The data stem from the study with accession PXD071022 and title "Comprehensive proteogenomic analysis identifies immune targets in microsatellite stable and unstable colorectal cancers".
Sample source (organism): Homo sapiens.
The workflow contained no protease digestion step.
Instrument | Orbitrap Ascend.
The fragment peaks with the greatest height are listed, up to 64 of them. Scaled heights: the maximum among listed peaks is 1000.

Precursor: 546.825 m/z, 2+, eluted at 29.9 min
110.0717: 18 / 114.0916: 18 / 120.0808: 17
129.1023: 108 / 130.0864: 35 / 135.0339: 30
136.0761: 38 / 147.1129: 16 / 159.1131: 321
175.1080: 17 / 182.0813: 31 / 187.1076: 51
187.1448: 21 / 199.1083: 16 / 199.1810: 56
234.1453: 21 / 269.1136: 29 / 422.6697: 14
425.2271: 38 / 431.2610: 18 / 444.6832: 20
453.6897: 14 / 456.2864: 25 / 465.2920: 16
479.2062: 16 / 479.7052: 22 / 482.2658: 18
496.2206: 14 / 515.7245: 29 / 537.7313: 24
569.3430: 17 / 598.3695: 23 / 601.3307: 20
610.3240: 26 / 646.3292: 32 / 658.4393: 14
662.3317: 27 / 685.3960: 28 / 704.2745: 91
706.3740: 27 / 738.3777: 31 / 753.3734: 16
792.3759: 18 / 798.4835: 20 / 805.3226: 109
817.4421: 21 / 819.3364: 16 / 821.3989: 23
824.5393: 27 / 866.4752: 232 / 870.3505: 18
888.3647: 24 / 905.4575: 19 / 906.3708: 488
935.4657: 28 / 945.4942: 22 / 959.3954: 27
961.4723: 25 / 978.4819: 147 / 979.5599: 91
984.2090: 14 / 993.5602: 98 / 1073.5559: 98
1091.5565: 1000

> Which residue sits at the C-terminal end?
Tyrosine, symbol Y.

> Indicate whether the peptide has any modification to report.
No, none.

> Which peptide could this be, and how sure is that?
1. ILKQKNVSY - almost certain, 99%

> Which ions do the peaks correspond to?
y1	182.0813
y2	269.1136
y5	610.3240
y6	738.3777
y7	866.4752
y8	979.5599
b7	824.5393
b8^2	456.2864
y7-17^2	425.2271
a2	199.1810
Imm-Y	136.0761

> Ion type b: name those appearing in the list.
b7 and b8.

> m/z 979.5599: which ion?
For m/z 979.5599, the assignment is y8: the last 8 residues (LKQKNVSY), charge 1+.

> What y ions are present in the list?
y1, y2, y5, y6, y7 and y8.